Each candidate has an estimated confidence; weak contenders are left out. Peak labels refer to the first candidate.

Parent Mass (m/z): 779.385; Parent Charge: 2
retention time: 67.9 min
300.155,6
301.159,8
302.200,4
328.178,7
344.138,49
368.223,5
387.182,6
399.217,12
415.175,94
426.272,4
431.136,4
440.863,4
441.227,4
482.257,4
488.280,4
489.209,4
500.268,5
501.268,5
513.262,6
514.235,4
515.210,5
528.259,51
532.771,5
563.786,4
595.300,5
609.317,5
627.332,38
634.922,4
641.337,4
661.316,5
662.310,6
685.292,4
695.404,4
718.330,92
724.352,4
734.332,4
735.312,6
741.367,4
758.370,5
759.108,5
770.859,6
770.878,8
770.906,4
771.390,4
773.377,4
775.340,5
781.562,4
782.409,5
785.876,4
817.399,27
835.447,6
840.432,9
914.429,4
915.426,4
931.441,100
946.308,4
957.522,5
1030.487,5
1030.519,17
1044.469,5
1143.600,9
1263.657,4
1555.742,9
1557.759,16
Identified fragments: {"int. IDA": 300.155, "b3": 344.138, "a4": 387.182, "int. DALV": 399.217, "b4": 415.175, "a5": 500.268, "b5": 528.259, "y10-NH3(2+)": 563.786, "b6-H2O": 609.317, "b6": 627.332, "y5": 661.316, "y6": 718.330, "b7-NH3": 724.352, "b7": 741.367, "precursor-NH3(2+)": 770.878, "y7": 817.399, "b8": 840.432, "y8-NH3": 914.429, "y8-NH3 isotope": 915.426, "y8": 931.441, "y9": 1030.519, "y10": 1143.600, "precursor": 1557.759}
Call: DIDALVNVGDELER (high, 99%)
Modifications: none
Theoretical neutral mass: 1556.7682 Da
Explained intensity: 75%
Measured neutral mass: 1556.755 Da
Order not fixed by the main ion series: D1-D3, D10-R14

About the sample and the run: The proteins had been digested by trypsin.